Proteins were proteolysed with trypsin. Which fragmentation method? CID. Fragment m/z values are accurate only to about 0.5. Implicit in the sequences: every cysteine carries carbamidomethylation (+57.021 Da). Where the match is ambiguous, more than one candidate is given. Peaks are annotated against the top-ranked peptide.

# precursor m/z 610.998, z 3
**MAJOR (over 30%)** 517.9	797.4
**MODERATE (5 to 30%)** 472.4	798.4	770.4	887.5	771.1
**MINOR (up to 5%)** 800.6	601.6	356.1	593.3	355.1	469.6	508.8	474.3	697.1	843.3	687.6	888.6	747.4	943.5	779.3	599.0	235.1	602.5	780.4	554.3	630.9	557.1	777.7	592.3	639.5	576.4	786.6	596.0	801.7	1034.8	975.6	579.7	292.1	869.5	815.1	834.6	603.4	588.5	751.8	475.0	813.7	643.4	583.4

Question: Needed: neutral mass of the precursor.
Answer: The m/z less the proton mass (1.00728), all multiplied by 3, is 1829.972 Da.

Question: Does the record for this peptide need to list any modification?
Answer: No modification to report.

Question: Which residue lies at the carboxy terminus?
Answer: That is lysine (K).

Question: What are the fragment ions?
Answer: y4 = 472.4; y6 = 687.6; y7 = 800.6; y8²⁺ = 469.6; y9²⁺ = 517.9; y12²⁺ = 697.1; y13²⁺ = 770.4; b6 = 797.4; b14²⁺ = 843.3; b6-H2O = 779.3; b6 iso1 = 798.4; y7 iso1 = 801.7

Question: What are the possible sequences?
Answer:
1. YKFDQDPHLQSVLIK, firm

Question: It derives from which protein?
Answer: Exodeoxyribonuclease 7 large subunit (xseA, A6QH68), residues 16 to 30.